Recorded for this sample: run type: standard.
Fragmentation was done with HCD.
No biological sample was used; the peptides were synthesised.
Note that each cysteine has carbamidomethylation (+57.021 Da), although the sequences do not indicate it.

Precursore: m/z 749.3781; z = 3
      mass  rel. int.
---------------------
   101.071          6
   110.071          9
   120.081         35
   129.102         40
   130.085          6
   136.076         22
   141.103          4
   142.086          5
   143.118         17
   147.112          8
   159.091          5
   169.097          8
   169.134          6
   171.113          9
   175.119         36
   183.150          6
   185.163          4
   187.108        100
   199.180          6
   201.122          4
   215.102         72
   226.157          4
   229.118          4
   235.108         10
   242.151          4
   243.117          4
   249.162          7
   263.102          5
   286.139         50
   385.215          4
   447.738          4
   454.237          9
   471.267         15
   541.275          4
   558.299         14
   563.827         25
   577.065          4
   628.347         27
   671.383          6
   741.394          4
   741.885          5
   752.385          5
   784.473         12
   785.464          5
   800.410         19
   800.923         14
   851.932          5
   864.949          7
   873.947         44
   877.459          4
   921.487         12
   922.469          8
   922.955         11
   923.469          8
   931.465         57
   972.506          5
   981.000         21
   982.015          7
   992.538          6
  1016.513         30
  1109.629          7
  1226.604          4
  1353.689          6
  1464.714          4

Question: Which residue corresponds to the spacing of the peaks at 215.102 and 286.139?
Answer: The two peaks differ by 71.037; this matches alanine (A), residue mass 71.037.

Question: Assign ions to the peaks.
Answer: {"y1+ +R": 175.119, "y4+ +PAQ": 471.267, "y5+ +S": 558.299, "y6+ +L": 671.383, "y7+ +L": 784.473, "y9++ +WR": 563.827, "y10++ +E": 628.347, "y13++ +TQD": 800.410, "y14++ +F": 873.947, "y15++ +D": 931.465, "y16++ +V": 981.000, "y17++ +A": 1016.513, "b2+ +DV": 215.102, "b3+ +A": 286.139, "y4-NH3+": 454.237, "y5-NH3+": 541.275, "y9-NH3+": 1109.629, "y11-NH3+": 1353.689, "y14-H2O++": 864.949, "y15-H2O++": 922.469, "y15-NH3++": 922.955, "a2+": 187.108, "PA-CO internal": 141.103, "VA-CO internal": 143.118, "PA internal": 169.097, "VA internal": 171.113, "LS internal": 201.122, "DF-CO internal": 235.108, "DF internal": 263.102, "immonium Q": 101.071, "immonium F": 120.081, "immonium W": 159.091}

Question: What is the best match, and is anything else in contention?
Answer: DVAVDFTQDEWRLLSPAQR (99%)

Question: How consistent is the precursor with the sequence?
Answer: The theoretical m/z is 749.3782, which gives an error of -0.1 ppm.

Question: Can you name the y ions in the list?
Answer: y1, y4, y5, y6, y7, y9, y10, y13, y14, y15, y16 and y17.